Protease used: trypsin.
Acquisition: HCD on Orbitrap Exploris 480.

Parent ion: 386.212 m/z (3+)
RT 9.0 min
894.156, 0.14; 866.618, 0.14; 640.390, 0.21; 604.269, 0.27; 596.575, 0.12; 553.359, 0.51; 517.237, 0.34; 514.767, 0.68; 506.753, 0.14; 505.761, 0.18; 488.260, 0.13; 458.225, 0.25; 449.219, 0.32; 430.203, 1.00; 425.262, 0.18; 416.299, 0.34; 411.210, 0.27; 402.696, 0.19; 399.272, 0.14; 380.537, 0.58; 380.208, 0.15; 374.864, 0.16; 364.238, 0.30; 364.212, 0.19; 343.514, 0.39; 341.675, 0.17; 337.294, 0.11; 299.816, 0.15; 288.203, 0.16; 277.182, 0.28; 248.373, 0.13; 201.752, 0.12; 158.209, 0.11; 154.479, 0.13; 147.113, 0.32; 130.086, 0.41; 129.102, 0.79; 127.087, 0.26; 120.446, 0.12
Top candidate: [Carbamidomethyl]-RTDSSHRLK
Match probability: 70%
Other candidates: none of these, probability 30%
Ion assignments: 129.102 = y1-H2O; 130.086 = y1-NH3; 147.113 = y1; 277.182 = y4++; 364.212 = y6++; 380.208 = precursor-H2O+++; 380.537 = precursor-NH3+++; 399.272 = y3-NH3; 416.299 = y3; 430.203 = b3; 449.219 = b7++; 505.761 = b8++; 517.237 = b4; 553.359 = y4; 604.269 = b5; 640.390 = y5